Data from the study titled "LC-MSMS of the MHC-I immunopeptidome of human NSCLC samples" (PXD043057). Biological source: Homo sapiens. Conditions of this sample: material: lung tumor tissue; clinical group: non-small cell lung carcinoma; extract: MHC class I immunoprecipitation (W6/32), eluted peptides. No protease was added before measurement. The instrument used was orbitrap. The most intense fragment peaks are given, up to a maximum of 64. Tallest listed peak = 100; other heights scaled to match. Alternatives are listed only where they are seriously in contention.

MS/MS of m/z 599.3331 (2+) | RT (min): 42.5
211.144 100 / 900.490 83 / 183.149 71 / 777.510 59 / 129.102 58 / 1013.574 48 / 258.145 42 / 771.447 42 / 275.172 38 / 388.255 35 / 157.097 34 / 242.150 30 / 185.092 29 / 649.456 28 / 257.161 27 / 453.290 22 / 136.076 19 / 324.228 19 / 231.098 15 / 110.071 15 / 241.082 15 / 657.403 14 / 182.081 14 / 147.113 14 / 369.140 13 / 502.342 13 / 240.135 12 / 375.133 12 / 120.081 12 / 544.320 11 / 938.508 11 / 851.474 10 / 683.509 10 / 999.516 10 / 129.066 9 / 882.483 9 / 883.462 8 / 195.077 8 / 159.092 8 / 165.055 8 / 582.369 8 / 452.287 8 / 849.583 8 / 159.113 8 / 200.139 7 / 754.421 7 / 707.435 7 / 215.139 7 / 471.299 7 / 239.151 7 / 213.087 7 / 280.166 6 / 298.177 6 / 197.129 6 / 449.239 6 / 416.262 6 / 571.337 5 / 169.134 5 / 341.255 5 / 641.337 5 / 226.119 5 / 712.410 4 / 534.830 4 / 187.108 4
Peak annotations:
mz,ion
900.490,y8
1013.574,y9
771.447,y7
157.097,a2
242.150,y3-H2O
185.092,b2
657.403,y6
544.320,y5
938.508,b8
882.483,y8-H2O
883.462,y8-NH3
754.421,y7-NH3
280.166,b3-H2O
298.177,b3
416.262,y4
Likeliest peptide: SPIENIQRVAA [99%]
Mods: none
Molecular formula: C51H88N16O17
Theoretical neutral mass: 1196.6513 Da
Intensity explained: 29%
Cleavages seen: 7 of 10
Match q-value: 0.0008
Protein's organism: Homo sapiens